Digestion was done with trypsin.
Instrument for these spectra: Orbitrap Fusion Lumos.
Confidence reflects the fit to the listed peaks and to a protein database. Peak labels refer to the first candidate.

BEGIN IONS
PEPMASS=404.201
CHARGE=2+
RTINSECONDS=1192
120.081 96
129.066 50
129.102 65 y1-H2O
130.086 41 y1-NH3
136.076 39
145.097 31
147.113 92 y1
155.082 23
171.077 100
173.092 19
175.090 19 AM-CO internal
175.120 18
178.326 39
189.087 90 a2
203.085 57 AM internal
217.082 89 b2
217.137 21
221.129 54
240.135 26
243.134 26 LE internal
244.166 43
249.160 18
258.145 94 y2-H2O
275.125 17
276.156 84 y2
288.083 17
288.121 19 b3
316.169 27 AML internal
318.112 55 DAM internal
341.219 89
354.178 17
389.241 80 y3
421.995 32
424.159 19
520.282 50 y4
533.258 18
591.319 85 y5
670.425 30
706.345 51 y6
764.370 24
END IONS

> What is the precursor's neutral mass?
806.387 Da = 2 × (m/z − 1.00728).

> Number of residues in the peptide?
It contains 7 residues.

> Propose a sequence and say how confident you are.
TDAMLEK, probability 0.99

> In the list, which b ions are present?
b2 and b3.